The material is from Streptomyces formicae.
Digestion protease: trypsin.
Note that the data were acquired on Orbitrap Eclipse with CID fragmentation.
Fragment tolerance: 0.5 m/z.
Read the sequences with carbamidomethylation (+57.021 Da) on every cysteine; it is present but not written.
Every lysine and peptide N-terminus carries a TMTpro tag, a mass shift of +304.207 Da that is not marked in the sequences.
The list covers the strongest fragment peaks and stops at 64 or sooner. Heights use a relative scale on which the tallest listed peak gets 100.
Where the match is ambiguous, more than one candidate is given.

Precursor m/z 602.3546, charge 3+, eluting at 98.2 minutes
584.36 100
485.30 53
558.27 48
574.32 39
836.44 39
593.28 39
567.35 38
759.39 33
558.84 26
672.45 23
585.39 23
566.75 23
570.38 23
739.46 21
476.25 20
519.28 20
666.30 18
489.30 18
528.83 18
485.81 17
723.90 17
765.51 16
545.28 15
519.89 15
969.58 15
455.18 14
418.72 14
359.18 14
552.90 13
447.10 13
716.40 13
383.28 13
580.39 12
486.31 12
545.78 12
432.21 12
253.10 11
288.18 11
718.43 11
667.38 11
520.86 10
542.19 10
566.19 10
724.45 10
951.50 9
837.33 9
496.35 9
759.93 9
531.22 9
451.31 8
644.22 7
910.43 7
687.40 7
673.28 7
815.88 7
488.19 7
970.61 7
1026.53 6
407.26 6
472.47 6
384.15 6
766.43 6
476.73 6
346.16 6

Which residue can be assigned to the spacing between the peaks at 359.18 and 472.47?
For a gap of 113.29, the match is leucine or isoleucine (L/I), with residue mass 113.08.

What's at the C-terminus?
R, that is, arginine.

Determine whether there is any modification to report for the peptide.
No.

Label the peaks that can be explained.
288.18 y2 +LR, 359.18 y3 +A, 472.47 y4 +L, 672.45 y6 +AE, 969.58 y9 +PTV, 485.30 y9++, 489.30 b2 +AL, 765.51 b4 +FE, 836.44 b5 +A, 567.35 b8++ +PTV, 723.90 b11++ +AEL, 759.39 b12++ +A, 815.88 b13++ +L, 584.36 y5-NH3, 558.27 b8-H2O++, 673.28 y6 isotope, 766.43 b4 isotope, 837.33 b5 isotope, 970.61 y9 isotope

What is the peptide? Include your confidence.
ALFEAPTVAELALR
Match probability: 0.99

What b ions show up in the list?
b2, b4, b5, b8, b11, b12 and b13.